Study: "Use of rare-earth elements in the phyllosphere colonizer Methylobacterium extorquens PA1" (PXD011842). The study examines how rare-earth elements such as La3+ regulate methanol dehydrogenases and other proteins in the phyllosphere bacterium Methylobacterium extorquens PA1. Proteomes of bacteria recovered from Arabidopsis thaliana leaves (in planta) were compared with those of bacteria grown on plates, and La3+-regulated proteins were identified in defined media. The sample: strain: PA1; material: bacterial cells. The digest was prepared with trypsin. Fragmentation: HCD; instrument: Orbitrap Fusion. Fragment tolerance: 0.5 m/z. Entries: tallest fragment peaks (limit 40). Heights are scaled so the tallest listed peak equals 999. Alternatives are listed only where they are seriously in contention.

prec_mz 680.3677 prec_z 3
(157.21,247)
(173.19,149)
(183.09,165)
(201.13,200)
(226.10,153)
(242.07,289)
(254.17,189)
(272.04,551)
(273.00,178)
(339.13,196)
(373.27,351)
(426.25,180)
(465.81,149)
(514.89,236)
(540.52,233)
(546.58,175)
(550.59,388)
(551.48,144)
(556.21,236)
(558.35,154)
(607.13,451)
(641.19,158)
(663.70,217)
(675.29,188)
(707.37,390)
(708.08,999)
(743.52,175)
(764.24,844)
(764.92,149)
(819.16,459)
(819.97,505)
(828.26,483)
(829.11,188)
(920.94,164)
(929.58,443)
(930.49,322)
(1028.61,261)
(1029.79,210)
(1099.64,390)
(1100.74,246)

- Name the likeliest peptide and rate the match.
  EAAIQLSNIAVADANGKPTR, almost certain, 99%

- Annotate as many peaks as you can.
  y3+ at 373.27; y5+ at 558.35; y7+ at 743.52; y9+ at 929.58; y10+ at 1028.61; y10++ at 514.89; y11+ at 1099.64; y11++ at 550.59; y12++ at 607.13; y14++ at 707.37; y15++ at 764.24; y16++ at 828.26; b2+ at 201.13; b3+ at 272.04; b11++ at 556.21; y1-H2O+ at 157.21; y16-H2O++ at 819.16; b2-H2O+ at 183.09; b3-H2O+ at 254.17; a2+ at 173.19; y9+ 13C at 930.49; y10+ 13C at 1029.79; y11+ 13C at 1100.74

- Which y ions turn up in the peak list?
  y3, y5, y7, y9, y10, y11, y12, y14, y15 and y16.

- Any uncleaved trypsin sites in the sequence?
  Zero missed sites.